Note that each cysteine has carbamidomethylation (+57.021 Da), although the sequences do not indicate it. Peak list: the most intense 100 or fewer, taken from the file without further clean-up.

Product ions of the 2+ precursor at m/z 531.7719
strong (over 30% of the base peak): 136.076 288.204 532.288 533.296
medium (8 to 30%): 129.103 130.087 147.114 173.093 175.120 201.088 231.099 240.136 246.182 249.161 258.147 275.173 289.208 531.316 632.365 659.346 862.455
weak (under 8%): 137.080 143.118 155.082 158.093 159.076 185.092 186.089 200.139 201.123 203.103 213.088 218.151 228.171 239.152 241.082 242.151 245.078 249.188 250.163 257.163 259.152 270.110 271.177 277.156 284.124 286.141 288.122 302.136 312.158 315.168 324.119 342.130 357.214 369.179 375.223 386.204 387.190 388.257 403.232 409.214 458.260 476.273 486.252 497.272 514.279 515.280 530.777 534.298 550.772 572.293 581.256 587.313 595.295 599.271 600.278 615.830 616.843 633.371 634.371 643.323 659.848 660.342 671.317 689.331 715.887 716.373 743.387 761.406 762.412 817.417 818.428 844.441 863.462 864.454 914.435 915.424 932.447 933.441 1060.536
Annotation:
129.103	y1-H2O
130.087	y1-NH3
147.114	y1
173.093	a2
201.088	b2
228.171	y2-H2O
246.182	y2
258.147	y5-H2O(2+)
270.110	internal-GTE-H2O
284.124	b3-H2O
286.141	internal-EVG
288.122	internal-GTE
302.136	b3
357.214	y3-H2O
375.223	y3
387.190	internal-TEVG
458.260	y4-H2O
476.273	y4
632.365	y6
633.371	y6 M+1
634.371	y6 M+2
761.406	y7
762.412	y7 M+1
844.441	y8-H2O
862.455	y8
863.462	y8 M+1
Interpretation: AETEVGTEVK (prob. 99%)
PTMs: none
Theoretical neutral mass: 1061.5241 Da
Intensity explained: 29%
Bonds covered: 7 of 9
Measured neutral mass: 1061.529 Da

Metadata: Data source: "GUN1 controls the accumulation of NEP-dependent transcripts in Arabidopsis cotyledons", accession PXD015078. The sample comes from Arabidopsis thaliana. Soluble protein extracts from 6-day-old seedlings grown on plates with or without the plastid translation inhibitor lincomycin were analysed by DDA proteomics to find chloroplast transit peptide fragments. Wild type and gun1 mutants were compared; the runs here are wild type (Col-0) only. Experimental condition: strain: Col-0; genotype: wild type; material: seedlings (cotyledons); treatment: none (no lincomycin); time: 6 days after sowing; extract: soluble protein fraction. Protein cleavage by trypsin. Spectra were acquired on Q Exactive.